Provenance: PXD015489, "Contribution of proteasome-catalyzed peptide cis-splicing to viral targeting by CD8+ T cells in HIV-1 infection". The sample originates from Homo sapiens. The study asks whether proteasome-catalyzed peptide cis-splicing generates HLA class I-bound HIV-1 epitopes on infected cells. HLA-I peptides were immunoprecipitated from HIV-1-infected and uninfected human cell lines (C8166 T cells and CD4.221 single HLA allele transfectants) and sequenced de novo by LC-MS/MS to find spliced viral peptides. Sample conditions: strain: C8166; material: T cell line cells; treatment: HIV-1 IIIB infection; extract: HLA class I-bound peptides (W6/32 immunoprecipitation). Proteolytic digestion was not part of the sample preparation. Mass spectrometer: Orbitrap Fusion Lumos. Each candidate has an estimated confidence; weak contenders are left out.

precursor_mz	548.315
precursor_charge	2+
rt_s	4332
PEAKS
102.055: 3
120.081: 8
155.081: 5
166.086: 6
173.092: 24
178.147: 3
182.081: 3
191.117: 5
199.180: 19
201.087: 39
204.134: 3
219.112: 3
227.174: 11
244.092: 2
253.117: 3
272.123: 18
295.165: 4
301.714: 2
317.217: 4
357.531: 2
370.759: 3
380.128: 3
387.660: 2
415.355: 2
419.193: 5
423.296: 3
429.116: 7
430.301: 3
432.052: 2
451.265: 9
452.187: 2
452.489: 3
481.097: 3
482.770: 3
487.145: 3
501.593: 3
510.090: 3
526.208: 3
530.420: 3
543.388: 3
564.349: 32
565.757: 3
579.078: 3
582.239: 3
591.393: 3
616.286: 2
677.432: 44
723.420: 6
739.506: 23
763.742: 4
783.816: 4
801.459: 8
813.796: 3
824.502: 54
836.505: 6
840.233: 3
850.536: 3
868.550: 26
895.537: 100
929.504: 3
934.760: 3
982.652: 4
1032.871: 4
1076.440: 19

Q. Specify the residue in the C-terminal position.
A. The residue is tyrosine (Y).

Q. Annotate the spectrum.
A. 182.08 = y(1) +Y | 295.17 = y(2) +L | 451.27 = y(3) +R | 564.35 = y(4) +L | 677.43 = y(5) +L | 824.50 = y(6) +F | 895.54 = y(7) +A | 201.09 = b(2) +AE | 272.12 = b(3) +A | 419.19 = b(4) +F | 801.46 = b(7) +LLR | 173.09 = a(2) | 191.12 = internal-AF-CO | 199.18 = internal-LL-CO | 219.11 = internal-AF | 227.17 = internal-LL | 102.06 = immonium E | 120.08 = immonium F

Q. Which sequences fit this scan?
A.
  AEAFLLRLY (99%)

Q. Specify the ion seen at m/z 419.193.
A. The ion b(4) accounts for m/z 419.193: the first 4 residues (AEAF), charge 1+.